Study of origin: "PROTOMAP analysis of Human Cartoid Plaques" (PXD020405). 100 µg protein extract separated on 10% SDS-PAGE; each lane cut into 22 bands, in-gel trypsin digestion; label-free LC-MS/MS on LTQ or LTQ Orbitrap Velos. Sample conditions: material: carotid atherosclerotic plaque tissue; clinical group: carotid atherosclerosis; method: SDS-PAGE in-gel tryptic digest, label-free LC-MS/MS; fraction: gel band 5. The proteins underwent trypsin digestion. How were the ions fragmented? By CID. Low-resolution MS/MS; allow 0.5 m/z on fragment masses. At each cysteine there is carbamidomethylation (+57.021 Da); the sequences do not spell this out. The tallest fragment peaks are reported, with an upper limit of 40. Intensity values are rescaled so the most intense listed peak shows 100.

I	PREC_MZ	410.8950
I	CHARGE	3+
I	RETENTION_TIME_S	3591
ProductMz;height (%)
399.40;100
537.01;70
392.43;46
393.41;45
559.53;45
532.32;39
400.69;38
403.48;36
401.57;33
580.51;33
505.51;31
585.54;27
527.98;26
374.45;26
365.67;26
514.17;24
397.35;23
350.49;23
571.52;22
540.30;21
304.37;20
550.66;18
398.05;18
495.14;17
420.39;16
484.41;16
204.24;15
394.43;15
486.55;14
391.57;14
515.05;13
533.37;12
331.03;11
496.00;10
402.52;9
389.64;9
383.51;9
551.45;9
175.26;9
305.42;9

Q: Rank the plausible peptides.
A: IKELSQEVER
Conf.: 0.99

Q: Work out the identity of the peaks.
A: y1 175.26, y2 304.37, y5(2+) 331.03, b6(2+) 350.49, y6(2+) 374.45, y3 403.48, b4 484.41, y4 532.32, y4 M+1 533.37, y9(2+) 559.53, b5 571.52